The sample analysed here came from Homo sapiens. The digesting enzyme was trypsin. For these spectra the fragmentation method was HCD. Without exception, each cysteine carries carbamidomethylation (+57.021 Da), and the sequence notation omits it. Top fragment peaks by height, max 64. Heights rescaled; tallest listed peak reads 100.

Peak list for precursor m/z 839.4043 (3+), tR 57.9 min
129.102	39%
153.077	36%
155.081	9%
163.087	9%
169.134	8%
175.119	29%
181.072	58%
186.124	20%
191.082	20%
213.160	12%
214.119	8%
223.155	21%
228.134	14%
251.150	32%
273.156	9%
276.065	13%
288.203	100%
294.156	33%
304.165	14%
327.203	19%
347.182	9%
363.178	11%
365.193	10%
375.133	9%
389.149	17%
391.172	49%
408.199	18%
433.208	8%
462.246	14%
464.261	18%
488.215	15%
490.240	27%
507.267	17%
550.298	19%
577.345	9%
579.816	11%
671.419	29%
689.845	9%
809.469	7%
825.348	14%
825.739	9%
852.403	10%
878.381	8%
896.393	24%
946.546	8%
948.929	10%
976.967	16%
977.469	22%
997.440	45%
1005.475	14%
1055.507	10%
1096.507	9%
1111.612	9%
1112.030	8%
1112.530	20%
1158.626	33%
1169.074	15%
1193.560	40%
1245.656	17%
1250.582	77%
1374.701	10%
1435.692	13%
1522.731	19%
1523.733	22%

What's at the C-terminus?
It is arginine (R).

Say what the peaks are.
y1	175.119
y2	288.203
y4	550.298
y6	825.348
y7	896.393
y8	997.440
y9	1096.507
y10	1193.560
y11	1250.582
y12²⁺	689.845
y13	1435.692
y14	1522.731
y17²⁺	948.929
y18²⁺	1005.475
y20²⁺	1112.030
b1	181.072
b2	294.156
b3	408.199
b4	507.267
b3-NH3	391.172
b4-NH3	490.240
b7-NH3	878.381
a1	153.077
internal GP	155.081
internal GK	186.124
internal VL	213.160
internal NV	214.119
internal LN	228.134
internal SGK	273.156
internal CD	276.065
internal LNV	327.203
internal CDV	375.133
internal LCD	389.149
internal VLCD	488.215
y20²⁺ iso1	1112.530
y14 iso1	1523.733

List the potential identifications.
[Carbamyl]-HLNVLCDVSGKGPVTACDFDLR
Assignment confidence: very high, 99%

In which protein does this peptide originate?
Dedicator of cytokinesis protein 8 (DOCK8, Q8NF50), residues 181 to 202.